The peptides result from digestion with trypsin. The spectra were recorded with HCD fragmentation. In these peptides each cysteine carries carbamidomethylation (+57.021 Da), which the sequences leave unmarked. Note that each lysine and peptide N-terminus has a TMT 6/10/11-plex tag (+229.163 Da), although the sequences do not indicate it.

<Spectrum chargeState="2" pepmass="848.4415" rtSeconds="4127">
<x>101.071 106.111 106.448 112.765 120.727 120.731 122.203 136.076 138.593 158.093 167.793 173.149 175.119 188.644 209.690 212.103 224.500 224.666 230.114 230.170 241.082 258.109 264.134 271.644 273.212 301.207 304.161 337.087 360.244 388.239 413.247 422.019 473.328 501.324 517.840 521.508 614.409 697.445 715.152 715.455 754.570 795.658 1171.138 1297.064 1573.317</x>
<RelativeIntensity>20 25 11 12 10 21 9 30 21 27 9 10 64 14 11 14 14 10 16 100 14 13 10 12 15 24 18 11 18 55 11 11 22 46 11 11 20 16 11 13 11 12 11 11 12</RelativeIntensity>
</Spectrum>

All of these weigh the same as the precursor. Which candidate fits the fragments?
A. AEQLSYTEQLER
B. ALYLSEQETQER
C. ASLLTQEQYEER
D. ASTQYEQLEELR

Answer: C, ASLLTQEQYEER. Number of matched b and y ions: 3 for A, 3 for B, 7 for C and 3 for D.

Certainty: 99%
Annotated peaks: 230.170 = whole tag, 175.119 = y1, 388.239 = b2, 501.324 = b3, 136.076 = Imm-Y, 158.093 = y1-NH3, 301.207 = b1, 473.328 = a3, 614.409 = b4, 101.071 = Imm-Q, 360.244 = a2, 304.161 = y2, 697.445 = b5-H2O, 230.114 = internal TQ, 273.212 = a1, 212.103 = internal TQ-H2O, 715.455 = b5, 258.109 = internal QE